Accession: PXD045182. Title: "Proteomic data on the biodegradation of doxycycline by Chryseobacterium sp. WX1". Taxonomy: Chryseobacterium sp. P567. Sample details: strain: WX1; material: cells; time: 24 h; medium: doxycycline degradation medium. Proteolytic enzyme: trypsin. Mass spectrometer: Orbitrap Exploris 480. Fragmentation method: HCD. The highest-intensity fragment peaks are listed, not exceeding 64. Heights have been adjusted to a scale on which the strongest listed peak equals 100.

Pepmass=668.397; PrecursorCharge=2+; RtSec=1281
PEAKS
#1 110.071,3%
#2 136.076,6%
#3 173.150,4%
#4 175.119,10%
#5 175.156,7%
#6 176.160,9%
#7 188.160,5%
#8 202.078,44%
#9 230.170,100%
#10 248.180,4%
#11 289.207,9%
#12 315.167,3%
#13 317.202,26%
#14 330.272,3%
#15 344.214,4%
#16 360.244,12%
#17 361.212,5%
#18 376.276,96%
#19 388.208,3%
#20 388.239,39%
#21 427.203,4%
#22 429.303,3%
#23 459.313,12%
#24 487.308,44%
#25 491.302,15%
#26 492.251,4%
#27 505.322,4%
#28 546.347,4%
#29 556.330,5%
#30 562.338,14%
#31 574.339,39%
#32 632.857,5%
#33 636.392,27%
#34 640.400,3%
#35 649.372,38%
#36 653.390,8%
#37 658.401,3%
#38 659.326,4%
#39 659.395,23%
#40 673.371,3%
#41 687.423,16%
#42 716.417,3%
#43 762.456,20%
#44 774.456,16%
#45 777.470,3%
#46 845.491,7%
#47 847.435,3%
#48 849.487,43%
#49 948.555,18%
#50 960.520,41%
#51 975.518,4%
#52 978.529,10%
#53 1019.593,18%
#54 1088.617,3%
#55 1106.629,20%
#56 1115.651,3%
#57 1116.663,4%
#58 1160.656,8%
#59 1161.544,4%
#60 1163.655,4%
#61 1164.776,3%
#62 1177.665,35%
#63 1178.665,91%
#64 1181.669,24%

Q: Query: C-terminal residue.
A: Lysine (K).

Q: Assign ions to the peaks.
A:
376.276	y1
491.302	y2
562.338	y3
649.372	y4
762.456	y5
849.487	y6
948.555	y7
1019.593	y8
317.202	b1
388.239	b2
487.308	b3
574.339	b4
687.423	b5
774.456	b6
845.491	b7
960.520	b8
556.330	b4-H2O
289.207	a1
360.244	a2
459.313	a3
546.347	a4
659.395	p-H2O(2+)
230.170	cleaved tag

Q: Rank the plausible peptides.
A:
* (+229.16)-SAVSISADK(+229.16) (0.99)

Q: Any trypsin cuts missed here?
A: No, none.

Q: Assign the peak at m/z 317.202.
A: m/z 317.202 represents b1, namely the first residue (S), charge 1+.

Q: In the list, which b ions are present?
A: b1, b2, b3, b4, b5, b6, b7 and b8.

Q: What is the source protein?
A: Large ribosomal subunit protein uL15 (rplO, A0A1Z3W7E7, Chryseobacterium indologenes), residues 122 to 130 (shared; other genes: 1).